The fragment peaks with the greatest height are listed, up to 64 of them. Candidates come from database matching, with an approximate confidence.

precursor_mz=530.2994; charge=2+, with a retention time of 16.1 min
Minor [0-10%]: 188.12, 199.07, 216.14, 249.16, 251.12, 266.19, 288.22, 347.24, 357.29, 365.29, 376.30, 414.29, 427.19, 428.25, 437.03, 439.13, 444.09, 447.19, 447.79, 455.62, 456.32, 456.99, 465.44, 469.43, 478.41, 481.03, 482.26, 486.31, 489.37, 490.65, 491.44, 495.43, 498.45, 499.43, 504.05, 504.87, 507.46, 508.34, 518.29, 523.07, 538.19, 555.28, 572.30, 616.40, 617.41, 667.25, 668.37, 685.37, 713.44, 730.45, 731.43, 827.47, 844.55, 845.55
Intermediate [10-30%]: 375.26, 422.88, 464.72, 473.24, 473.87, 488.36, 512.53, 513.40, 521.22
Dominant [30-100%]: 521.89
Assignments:
375.26	y3 +SRL
488.36	y4 +I
616.40	y5 +K
730.45	y6 +N
844.55	y7 +N
422.88	y7^2
473.24	y8^2 +T
216.14	b2 +NT
444.09	b4 +NN
685.37	b6 +KI
827.47	y7-NH3
555.28	b5-NH3
521.22	parent-H2O^2
376.30	y3+i
489.37	y4+i
617.41	y5+i
731.43	y6+i
845.55	y7+i
Suggested sequence: NTNNKISRL
How sure: 0.99
Modified residues: none; Formula: C43H78N16O15; Precursor error: +0.9 ppm; Explained intensity: 30%; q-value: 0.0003; Taxon: Homo sapiens; Order not shown by the fragments: S7-L9

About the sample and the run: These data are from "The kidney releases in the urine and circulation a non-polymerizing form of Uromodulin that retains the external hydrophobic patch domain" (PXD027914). The sample comes from Homo sapiens. Recorded for this sample: method: Orbitrap Fusion Lumos, chymotrypsin digest, CID. Cleavage enzyme: chymotrypsin. These are CID spectra. Fragments were measured at unit resolution, so match them within 0.5 m/z.